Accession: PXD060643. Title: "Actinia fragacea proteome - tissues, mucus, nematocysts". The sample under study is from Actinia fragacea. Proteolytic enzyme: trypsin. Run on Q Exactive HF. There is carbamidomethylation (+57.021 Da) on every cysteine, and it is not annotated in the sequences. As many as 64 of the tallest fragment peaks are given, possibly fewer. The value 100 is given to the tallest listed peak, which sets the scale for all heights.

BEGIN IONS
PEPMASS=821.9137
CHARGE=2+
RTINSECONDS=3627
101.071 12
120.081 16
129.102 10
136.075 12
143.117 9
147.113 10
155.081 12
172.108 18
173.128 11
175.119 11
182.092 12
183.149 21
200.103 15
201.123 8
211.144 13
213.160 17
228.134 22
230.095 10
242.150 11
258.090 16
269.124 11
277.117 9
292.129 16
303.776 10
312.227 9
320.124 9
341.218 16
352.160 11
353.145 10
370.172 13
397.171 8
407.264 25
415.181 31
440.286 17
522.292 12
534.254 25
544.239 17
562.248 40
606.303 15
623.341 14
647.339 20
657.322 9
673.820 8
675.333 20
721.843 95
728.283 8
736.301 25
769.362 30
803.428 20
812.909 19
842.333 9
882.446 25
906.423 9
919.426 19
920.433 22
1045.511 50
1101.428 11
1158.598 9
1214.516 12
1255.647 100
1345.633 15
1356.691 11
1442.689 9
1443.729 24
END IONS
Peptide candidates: {"QASTPIYLYATAGMR": "98%"}
Calculated mass: 1641.8185 Da
Share of listed intensity explained: 33%
Source protein: Ectonucleoside triphosphate diphosphohydrolase 1-like (LOC116307079, A0A6P8IZV8)
Precursor neutral mass: 1641.813 Da
Peaks accounted for:
mz,ion
101.071,a1
136.075,Imm-Y
172.108,a2
175.119,y1
182.092,b2-H2O
200.103,b2
269.124,b3-H2O
370.172,b4-H2O
606.303,y6
769.362,y7
812.909,parent-H2O++
882.446,y8
1045.511,y9
1158.598,y10
1255.647,y11
1356.691,y12
1443.729,y13